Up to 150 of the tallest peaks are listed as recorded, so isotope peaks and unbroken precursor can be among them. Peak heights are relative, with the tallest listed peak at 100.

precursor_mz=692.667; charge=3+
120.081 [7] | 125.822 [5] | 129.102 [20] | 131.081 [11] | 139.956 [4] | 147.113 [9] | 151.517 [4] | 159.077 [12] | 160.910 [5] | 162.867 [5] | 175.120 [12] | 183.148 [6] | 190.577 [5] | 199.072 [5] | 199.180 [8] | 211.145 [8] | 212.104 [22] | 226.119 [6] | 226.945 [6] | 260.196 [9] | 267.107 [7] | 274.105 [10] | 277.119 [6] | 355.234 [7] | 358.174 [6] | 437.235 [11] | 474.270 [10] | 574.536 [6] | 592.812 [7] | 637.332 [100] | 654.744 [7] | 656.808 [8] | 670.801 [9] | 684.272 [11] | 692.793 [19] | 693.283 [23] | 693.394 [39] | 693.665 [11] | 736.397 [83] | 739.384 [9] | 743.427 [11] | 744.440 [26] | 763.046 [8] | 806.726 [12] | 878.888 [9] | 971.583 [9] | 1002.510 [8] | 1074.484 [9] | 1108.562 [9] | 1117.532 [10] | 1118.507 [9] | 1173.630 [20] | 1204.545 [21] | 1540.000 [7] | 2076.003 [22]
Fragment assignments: y1+ +R = 175.120, y4+ +VAE = 474.270, y5+ +Y = 637.332, y6+ +V = 736.397, y7++ +H = 437.235, y8+ +E = 1002.510, y9+ +D = 1117.532, b2+ +SA = 159.077, b3+ +D = 274.105, b10+ = 1074.484, b12++ +EH = 670.801, y3-NH3+ = 358.174, a2+ = 131.081, precursor+ = 2076.003, internal EH = 267.107
Best match: SADTDKDLIDEHVYVAER (0.99)
Modifications: none | Theoretical neutral mass: 2074.9807 Da | Intensity explained: 43% | Organism: Trichoplusia ni | Precursor neutral mass: 2074.979 Da | Order not fixed by the main ion series: S1-A2, T4-I9, V15-E17

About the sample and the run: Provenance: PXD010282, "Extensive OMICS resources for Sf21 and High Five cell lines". The study covers Spodoptera frugiperda and Trichoplusia ni. Recorded for this sample: strain: High Five; material: cells; extract: tryptic peptides, high pH reversed-phase prefractionated; method: MaxQuant Andromeda peak list, HCD FTMS. The proteins had been digested by trypsin. Fragments with a clear isotope pattern were recalculated as singly charged ions.